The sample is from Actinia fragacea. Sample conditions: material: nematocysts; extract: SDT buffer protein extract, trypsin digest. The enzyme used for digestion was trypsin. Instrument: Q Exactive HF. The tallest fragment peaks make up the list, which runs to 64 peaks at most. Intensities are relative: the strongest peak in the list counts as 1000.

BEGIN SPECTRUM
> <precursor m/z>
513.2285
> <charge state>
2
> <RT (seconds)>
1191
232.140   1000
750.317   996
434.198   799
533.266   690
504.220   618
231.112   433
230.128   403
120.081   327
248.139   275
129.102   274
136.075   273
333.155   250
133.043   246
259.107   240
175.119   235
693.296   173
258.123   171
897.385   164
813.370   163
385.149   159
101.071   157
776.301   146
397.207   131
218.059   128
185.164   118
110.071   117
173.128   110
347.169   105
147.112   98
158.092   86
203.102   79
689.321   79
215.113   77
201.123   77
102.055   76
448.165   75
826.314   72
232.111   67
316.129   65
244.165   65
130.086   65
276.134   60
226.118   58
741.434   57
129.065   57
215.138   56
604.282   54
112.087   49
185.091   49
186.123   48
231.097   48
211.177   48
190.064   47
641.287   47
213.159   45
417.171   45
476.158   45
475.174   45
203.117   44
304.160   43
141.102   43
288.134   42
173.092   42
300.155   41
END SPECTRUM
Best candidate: QFGC(cam)VSDGR [near certain, 99%]
Intensity explained: 66%; Bond coverage: 8 of 8; Source protein: MAM and LDL-receptor class A domain-containing protein 2-like (LOC116297172, A0A6P8I808); Neutral mass: 1024.442 Da; Order taken from the database: none
Peak labels:
175.12 → y1
232.14 → y2
347.17 → y3
434.20 → y4
533.27 → y5
693.30 → y6
750.32 → y7
897.39 → y8
276.13 → b2
333.16 → b3
158.09 → y1-17
215.11 → y2-17
417.17 → y4-17
258.12 → b2-18
259.11 → b2-17
316.13 → b3-17
475.17 → b4-18
476.16 → b4-17
776.30 → b7-18
101.07 → a1
248.14 → a2
504.22 → precursor-18(2+)
190.06 → internal-GC(cam)-28
218.06 → internal-GC(cam)
112.09 → immonium R-17
120.08 → immonium F
133.04 → immonium C(cam)